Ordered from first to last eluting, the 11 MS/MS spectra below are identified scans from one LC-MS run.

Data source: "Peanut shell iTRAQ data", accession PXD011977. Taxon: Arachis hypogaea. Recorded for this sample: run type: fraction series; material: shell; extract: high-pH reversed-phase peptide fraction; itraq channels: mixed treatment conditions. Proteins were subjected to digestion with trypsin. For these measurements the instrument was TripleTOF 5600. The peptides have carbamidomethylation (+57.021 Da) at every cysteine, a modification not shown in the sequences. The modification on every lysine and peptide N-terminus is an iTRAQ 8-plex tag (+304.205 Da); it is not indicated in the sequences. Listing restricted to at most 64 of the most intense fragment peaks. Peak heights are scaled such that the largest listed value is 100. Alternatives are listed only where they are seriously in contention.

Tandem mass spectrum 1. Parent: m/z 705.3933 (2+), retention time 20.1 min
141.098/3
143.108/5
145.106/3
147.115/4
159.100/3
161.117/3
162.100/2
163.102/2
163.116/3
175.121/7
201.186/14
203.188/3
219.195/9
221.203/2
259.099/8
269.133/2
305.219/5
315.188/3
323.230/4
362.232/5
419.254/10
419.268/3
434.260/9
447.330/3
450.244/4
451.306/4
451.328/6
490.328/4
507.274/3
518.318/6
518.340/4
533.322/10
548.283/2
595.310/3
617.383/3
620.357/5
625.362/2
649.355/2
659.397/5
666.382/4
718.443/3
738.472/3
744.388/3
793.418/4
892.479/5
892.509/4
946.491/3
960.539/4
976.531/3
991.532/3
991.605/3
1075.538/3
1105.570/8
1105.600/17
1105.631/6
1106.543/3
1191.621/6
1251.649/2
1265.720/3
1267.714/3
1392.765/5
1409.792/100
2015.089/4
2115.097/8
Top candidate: NVVTLEFQR
Certainty: 90%
Other contenders: none in contention
Modifications: only the fixed ones | Chemical formula: C56[13C]7H104N17[15N]O18
Peak labels: {"175.12": "y1", "419.25": "b1", "450.24": "y3", "490.33": "a2", "518.32": "b2", "617.38": "b3", "718.44": "b4", "793.42": "y6", "892.48": "y7", "1409.79": "parent"}

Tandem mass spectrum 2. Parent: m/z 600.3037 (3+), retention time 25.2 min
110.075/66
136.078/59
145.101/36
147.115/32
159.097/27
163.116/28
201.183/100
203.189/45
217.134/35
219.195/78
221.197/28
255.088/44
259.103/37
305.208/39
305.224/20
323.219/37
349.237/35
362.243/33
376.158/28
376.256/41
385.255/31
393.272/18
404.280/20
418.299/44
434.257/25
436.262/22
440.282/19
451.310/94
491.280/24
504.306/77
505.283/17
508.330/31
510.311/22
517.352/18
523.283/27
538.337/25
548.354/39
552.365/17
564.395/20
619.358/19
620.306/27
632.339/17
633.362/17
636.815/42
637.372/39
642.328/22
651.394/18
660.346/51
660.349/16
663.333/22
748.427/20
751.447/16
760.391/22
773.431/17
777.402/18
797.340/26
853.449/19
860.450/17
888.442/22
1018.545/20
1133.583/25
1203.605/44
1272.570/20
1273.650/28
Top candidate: AQPFYGAPYDIPR
Certainty: 90%
Other contenders: none in contention
Modifications: only the fixed ones | Chemical formula: C78[13C]7H123N20[15N]O22
Peak labels: {"136.08": "immonium Y", "376.26": "b1", "385.26": "y3", "504.31": "b2", "748.43": "b4", "760.39": "y6", "888.44": "y8"}

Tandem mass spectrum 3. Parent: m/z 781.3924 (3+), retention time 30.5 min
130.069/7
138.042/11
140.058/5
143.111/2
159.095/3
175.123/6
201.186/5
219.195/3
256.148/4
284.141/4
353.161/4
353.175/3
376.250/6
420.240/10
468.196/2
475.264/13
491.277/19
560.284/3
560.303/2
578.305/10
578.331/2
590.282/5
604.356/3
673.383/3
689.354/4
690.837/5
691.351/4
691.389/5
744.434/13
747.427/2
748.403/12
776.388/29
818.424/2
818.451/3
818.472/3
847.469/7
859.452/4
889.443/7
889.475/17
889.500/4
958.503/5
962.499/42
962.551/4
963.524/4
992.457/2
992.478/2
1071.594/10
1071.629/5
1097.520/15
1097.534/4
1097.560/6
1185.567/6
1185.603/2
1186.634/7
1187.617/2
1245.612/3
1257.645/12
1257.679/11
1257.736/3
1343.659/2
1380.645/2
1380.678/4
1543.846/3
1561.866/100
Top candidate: DDRRDMESAHMNEK
Certainty: 90%
Other contenders: none in contention
Modifications: only the fixed ones | Chemical formula: C80[13C]14H156N30[15N]2O33S2 | Source protein: DEP domain-containing protein (Ahy_A08g038358, A0A445BT99)
Peak labels: {"420.24": "b1", "690.84": "b9²⁺", "847.47": "b4", "962.50": "b5", "1380.65": "b9"}

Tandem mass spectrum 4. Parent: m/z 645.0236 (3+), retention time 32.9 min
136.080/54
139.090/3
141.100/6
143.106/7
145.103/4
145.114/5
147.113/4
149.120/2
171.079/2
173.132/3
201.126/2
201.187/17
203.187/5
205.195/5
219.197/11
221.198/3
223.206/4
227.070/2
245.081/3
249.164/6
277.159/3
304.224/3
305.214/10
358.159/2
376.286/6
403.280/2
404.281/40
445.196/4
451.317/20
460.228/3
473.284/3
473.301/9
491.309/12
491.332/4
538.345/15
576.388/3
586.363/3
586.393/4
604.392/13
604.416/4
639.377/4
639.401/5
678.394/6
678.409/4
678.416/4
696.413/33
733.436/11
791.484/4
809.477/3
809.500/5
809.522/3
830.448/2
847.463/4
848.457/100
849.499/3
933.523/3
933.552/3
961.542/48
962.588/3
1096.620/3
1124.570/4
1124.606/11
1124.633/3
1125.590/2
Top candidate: VSLEDLYLGTSK
Certainty: 99%
Other contenders: none in contention
Modifications: only the fixed ones | Chemical formula: C73[13C]14H145N19[15N]2O27
Peak labels: {"358.16": "internal LED", "376.29": "a1", "404.28": "b1", "451.32": "y1", "473.30": "b2-H2O", "491.31": "b2", "538.35": "y2", "604.39": "b3", "639.40": "y3", "678.41": "y4-H2O", "696.41": "y4", "733.44": "b4", "791.48": "y5-H2O", "809.50": "y5", "830.45": "b5-H2O", "848.46": "b5", "933.55": "a6", "961.54": "b6", "1124.61": "b7"}

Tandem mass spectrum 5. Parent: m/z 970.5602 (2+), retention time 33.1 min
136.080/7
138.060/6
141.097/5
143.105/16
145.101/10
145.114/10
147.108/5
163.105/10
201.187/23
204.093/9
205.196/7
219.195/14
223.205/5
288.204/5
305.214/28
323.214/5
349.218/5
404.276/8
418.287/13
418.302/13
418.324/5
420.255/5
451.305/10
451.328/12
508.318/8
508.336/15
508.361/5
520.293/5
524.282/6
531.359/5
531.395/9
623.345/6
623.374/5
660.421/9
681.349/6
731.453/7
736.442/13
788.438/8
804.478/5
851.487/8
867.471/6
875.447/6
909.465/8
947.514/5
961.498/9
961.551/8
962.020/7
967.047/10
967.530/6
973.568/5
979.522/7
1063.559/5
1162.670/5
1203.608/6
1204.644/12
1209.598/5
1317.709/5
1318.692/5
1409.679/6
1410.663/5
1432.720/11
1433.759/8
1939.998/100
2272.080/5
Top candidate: IIEATEQDIDGK
Certainty: 99%
Other contenders: none in contention
Modifications: only the fixed ones | Chemical formula: C70[13C]14H142N20[15N]2O29 | Source protein: PsbP C-terminal domain-containing protein (Ahy_A04g017221, A0A445DAB3)
Peak labels: {"418.30": "b1", "508.34": "y2", "623.37": "y3", "660.42": "b3", "731.45": "b4", "736.44": "y4", "851.49": "y5", "961.55": "b6", "962.02": "parent-NH3²⁺", "979.52": "y6", "1204.64": "b8", "1209.60": "y8", "1317.71": "b9", "1409.68": "y10", "1432.72": "b10"}

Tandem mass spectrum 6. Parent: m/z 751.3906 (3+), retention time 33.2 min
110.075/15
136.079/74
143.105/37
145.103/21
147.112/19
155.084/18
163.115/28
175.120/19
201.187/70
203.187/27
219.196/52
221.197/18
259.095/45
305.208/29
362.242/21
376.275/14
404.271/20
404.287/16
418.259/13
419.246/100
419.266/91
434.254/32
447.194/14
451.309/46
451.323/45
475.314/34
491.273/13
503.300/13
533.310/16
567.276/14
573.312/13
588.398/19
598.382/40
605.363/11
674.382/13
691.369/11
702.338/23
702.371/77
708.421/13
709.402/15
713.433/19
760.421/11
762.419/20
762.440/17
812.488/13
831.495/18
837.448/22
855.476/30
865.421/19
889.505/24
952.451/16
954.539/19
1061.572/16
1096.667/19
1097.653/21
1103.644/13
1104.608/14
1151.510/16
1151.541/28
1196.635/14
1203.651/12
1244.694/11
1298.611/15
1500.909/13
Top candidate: VATDAALDYTDVPISQIR
Certainty: 90%
Other contenders: none in contention
Modifications: only the fixed ones | Chemical formula: C92[13C]7H162N25[15N]O33
Peak labels: {"175.12": "y1", "404.29": "b1", "475.31": "b2", "503.30": "y4", "713.43": "y6", "762.44": "b5", "812.49": "y7", "1061.57": "b8"}

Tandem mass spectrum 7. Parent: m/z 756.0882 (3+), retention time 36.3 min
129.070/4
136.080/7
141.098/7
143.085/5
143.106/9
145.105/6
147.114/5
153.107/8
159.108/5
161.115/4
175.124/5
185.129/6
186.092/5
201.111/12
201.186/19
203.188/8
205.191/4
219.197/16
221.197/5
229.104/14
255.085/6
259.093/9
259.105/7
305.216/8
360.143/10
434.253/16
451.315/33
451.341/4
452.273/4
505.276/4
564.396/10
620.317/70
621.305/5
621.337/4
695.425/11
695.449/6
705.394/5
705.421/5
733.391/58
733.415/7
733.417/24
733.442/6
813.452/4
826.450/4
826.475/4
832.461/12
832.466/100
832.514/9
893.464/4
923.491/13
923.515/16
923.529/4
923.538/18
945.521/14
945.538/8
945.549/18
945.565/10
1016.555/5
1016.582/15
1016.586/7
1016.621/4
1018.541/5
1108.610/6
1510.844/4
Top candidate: EADIVIAAAGQPMMIK
Certainty: 99%
Other contenders: none in contention
Modifications: only the fixed ones | Chemical formula: C86[13C]14H172N24[15N]2O28S2
Peak labels: {"434.25": "b1", "451.32": "y1", "564.40": "y2", "620.32": "b3", "733.39": "b4", "826.48": "y4", "832.47": "b5", "923.54": "y5", "945.55": "b6", "1016.59": "b7", "1108.61": "y7"}

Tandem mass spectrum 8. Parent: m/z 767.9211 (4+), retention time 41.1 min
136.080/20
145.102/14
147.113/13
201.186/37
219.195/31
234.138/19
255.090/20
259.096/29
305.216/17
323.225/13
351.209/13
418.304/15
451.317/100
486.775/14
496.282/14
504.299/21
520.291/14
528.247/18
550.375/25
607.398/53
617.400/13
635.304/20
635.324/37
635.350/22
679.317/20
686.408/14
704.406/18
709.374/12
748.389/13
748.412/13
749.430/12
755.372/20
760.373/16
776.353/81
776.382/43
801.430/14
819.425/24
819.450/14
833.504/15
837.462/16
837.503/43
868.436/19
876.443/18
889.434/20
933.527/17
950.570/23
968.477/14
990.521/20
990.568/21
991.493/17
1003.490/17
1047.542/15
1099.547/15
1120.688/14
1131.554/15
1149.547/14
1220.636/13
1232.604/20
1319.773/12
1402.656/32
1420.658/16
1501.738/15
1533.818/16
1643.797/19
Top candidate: TNDLAGDGTTTSVVLAQGLITEGVK
Certainty: 90%
Other contenders: none in contention
Modifications: only the fixed ones | Chemical formula: C118[13C]14H226N34[15N]2O46
Peak labels: {"451.32": "y1", "520.29": "b2", "550.38": "y2", "607.40": "y3", "635.32": "b3", "748.41": "b4", "801.43": "b5-H2O", "819.45": "b5", "837.50": "y5", "950.57": "y6", "991.49": "b7", "1120.69": "y8", "1131.55": "b9-H2O", "1149.55": "b9", "1232.60": "b10-H2O", "1319.77": "y10", "1420.66": "b12-H2O"}

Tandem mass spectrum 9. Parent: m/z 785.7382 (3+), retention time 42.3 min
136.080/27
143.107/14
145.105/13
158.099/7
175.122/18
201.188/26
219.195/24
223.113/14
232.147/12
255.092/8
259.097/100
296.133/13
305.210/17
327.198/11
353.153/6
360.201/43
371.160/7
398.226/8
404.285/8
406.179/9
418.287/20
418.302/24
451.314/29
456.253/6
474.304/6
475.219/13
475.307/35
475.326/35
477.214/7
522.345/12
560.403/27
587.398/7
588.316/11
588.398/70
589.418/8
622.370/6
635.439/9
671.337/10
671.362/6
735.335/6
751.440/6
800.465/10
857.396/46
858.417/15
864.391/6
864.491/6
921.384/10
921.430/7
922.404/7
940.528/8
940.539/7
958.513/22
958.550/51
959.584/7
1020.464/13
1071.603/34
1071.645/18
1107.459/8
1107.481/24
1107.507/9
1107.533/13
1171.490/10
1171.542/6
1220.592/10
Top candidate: LGLPDTGLISYGEM(+15.99)LDQGR
Certainty: 99%
Other contenders: none in contention
Modifications: oxidation on M14 | Chemical formula: C95[13C]7H167N26[15N]O34S | Source protein: Uncharacterized protein (Ahy_A04g017068, A0A445D9V5)
Peak labels: {"175.12": "y1", "360.20": "y3", "371.16": "internal PDTG", "418.30": "b1", "475.22": "y4", "475.33": "b2", "560.40": "a3", "588.32": "y5", "588.40": "b3", "735.34": "y6", "864.39": "y7", "940.54": "b7-H2O", "958.55": "b7", "1071.65": "b8", "1107.51": "y10-CH4SO", "1171.49": "y10", "1220.59": "y11-CH4SO"}

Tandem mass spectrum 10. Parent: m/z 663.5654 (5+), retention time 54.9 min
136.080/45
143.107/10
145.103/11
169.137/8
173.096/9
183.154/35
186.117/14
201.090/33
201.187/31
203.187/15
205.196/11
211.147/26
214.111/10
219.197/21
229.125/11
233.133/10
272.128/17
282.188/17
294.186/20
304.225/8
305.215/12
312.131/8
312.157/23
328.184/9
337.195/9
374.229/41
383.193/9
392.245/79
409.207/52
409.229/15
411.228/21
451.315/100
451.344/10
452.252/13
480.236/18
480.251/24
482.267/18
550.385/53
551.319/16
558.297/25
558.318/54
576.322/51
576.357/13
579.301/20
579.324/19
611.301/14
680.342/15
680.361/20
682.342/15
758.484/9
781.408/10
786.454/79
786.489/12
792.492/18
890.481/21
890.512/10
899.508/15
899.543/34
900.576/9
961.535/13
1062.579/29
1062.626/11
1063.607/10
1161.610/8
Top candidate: SPSPLLYPPVDAVTPLAEAEAVELVK
Certainty: 90%
Other contenders: none in contention
Modifications: only the fixed ones | Chemical formula: C139[13C]14H249N33[15N]2O45 | Source protein: Proteasome subunit beta (Ahy_A02g006243, A0A445E9A2)
Peak labels: {"392.25": "b1", "409.21": "internal PPVD", "451.32": "y1", "550.39": "y2", "558.32": "b3-H2O", "576.32": "b3", "611.30": "internal PLAEAE", "786.45": "b5", "792.49": "y4", "899.54": "b6", "1062.63": "b7"}

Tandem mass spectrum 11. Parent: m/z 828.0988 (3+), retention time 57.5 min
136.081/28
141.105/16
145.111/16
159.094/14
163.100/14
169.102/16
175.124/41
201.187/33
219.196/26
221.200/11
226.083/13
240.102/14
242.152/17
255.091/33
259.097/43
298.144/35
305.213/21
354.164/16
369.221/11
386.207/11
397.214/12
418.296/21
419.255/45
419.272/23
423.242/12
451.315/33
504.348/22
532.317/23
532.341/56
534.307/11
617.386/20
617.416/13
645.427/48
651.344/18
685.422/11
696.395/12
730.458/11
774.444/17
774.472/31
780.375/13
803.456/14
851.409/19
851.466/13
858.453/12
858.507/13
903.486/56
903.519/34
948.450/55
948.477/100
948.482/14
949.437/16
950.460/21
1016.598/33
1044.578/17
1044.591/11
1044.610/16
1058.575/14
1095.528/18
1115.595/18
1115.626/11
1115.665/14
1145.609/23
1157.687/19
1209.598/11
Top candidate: NLLEELEQNFPAEVETFR
Certainty: 99%
Other contenders: none in contention
Modifications: only the fixed ones | Chemical formula: C104[13C]7H172N27[15N]O36 | Source protein: Mediator of RNA polymerase II transcription subunit 10 (MED10, A0A445AAW8)
Peak labels: {"305.21": "tag ion", "419.26": "b1", "423.24": "y3", "504.35": "a2", "532.34": "b2", "645.43": "b3", "651.34": "y5", "774.47": "b4", "780.38": "y6", "903.52": "b5", "948.48": "y8", "1016.60": "b6", "1095.53": "y9", "1209.60": "y10"}